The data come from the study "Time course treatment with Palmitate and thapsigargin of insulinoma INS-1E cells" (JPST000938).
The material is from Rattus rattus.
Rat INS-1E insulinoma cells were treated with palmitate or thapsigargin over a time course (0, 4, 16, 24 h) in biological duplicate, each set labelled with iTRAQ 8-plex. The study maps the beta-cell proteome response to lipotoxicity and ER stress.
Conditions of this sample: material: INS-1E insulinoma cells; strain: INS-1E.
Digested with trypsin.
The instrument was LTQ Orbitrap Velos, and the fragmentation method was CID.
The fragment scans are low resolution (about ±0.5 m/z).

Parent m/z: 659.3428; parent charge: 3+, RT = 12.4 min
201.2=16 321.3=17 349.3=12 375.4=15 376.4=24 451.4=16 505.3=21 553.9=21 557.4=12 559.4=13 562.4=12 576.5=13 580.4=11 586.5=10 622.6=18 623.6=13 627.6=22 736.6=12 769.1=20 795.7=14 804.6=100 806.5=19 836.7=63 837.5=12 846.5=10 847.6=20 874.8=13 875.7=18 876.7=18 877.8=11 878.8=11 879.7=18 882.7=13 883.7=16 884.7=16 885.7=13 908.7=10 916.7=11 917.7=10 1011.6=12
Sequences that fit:
#1 [+304.2054]-AEATESAM[+15.9949]EREK[+304.2054] (98%)
Elemental formula: C67[13C]14H138N22[15N]2O30S
Intensity explained: 18%
Bond coverage: 6 of 11
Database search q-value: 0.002
Protein: Heterogeneous nuclear ribonucleoproteins A2/B1 (Hnrnpa2b1, A0ABK0KZ59)
Position in protein: 407-418
Precursor neutral mass: 1975.007 Da
Order not fixed by the main ion series: T4-E5, S6-R10
Fragment assignments:
- 451.4: y1 +K[+304.2054]
- 580.4: y2 +E
- 376.4: b1 +[+304.2054]-A
- 505.3: b2 +E
- 576.5: b3 +A
- 806.5: b5 +TE
- 562.4: y2-H2O
- 736.6: y3 or y10^2+